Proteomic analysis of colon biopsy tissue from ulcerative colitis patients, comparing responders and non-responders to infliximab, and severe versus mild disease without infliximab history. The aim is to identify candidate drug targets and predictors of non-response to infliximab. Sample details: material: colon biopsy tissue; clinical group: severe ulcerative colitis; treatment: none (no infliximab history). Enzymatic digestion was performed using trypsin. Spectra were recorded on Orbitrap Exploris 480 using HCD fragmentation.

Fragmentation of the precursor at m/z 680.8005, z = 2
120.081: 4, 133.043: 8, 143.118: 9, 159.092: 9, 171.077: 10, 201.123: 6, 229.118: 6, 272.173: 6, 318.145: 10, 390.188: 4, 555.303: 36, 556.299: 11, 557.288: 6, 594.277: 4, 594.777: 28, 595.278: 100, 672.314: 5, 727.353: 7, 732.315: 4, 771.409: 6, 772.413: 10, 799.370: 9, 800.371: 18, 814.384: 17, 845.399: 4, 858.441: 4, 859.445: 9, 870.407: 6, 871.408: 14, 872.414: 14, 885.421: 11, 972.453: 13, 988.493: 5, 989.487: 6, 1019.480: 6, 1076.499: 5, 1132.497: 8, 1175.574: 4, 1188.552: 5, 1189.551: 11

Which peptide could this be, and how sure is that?
1) LDC[Carbamidomethyl]SASGDPWPR, 99%

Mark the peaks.
272.173 y(2)
555.303 y(4)
727.353 y(6)
814.384 y(7)
885.421 y(8)
972.453 y(9)
229.118 b(2)
201.123 a(2)
133.043 imm(C(cam))
159.092 imm(W)

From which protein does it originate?
Matrix-remodeling-associated protein 5 (MXRA5, Q9NR99), residues 2166 to 2177.